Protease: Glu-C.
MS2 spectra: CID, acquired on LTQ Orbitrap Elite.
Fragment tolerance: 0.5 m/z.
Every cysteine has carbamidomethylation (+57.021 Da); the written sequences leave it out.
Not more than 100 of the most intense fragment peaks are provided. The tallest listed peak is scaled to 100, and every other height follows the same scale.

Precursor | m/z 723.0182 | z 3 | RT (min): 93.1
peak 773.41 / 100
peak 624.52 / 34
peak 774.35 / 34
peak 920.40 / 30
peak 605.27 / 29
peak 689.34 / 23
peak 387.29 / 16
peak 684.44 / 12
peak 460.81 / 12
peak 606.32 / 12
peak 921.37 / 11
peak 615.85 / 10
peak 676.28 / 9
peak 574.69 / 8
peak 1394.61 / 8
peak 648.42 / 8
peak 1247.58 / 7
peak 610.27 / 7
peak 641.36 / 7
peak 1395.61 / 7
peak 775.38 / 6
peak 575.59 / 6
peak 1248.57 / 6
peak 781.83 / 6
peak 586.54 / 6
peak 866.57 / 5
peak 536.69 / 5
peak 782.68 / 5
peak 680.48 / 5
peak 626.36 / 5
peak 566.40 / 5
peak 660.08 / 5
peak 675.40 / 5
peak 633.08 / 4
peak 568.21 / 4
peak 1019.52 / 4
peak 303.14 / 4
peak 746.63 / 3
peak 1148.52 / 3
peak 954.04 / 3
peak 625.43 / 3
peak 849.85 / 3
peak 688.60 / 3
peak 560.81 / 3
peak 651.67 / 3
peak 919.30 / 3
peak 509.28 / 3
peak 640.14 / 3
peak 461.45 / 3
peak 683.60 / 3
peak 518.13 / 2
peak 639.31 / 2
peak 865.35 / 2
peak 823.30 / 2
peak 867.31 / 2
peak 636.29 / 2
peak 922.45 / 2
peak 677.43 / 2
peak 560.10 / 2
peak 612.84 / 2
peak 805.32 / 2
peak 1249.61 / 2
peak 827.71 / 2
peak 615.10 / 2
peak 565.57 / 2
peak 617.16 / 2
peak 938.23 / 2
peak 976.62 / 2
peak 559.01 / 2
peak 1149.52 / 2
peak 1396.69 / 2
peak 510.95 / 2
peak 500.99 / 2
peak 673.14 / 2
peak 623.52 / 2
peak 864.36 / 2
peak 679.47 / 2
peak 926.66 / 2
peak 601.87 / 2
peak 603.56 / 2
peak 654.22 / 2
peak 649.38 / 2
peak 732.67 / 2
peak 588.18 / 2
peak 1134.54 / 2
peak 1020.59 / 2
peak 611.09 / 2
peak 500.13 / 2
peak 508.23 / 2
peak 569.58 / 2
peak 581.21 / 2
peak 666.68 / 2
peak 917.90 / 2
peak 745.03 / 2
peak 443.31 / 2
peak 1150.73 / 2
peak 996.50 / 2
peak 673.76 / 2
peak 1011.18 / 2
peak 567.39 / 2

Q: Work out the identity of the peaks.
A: y5 (605.27), y5(2+) (303.14), y6 +A (676.28), y7 +P (773.41), y7(2+) (387.29), y9 +VF (1019.52), y18(2+) (976.62), b9 (823.30), b11(2+) +PP (509.28), b12 +M (1148.52), b12(2+) (574.69), b14 +VF (1394.61), b16(2+) +PA (781.83), b9-H2O (805.32), b10(2+) or y8(2+) (460.81), y11(2+) or b13(2+) (624.52), y8 or b10 (920.40), y5+i (606.32), y6+i (677.43), y7+i (774.35), y9+i (1020.59), b12+i (1149.52), b14+i (1395.61)

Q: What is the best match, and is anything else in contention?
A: SGAINADHGPPMVFPAPFGRE
Match confidence: confident, 99%

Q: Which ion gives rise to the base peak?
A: What appears at m/z 773.41 is y7, namely the last 7 residues (PAPFGRE), charge 1+.